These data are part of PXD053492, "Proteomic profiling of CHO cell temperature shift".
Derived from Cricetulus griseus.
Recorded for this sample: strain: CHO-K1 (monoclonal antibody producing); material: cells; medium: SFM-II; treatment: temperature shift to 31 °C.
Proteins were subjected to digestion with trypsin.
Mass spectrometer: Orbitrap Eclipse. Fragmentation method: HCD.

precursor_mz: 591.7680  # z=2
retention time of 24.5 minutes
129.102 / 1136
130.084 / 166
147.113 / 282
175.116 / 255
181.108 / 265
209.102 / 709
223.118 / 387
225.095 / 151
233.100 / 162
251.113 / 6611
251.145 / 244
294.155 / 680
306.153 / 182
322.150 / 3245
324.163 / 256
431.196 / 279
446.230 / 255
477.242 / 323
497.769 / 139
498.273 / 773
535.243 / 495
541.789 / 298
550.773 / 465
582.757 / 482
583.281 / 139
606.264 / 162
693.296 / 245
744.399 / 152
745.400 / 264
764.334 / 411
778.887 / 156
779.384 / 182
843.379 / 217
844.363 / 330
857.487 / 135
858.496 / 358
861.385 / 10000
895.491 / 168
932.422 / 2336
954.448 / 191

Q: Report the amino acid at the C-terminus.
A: R = arginine.

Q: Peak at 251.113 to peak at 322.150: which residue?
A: The spacing of 71.037 matches alanine (A), whose residue mass is 71.037.

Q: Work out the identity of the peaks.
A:
175.116 y1
181.108 internal HA-CO
209.102 internal HA
223.118 a2
233.100 b2-H2O
251.113 b2
294.155 a3
306.153 internal HAP
322.150 b3
431.196 y8 2+
446.230 y4
535.243 y10 2+
582.757 precursor-H2O 2+
606.264 y5
693.296 y6
764.334 y7
843.379 y8-H2O
844.363 y8-NH3
861.385 y8
932.422 y9

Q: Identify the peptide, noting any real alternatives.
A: [+42.0106]-AHAPASC[+57.0215]PSSR (0.99)

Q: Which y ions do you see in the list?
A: y1, y4, y5, y6, y7, y8, y9 and y10.

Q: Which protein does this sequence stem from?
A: GDP-mannose 4,6 dehydratase (GMDS, Q8K3X3), residues 2 to 12.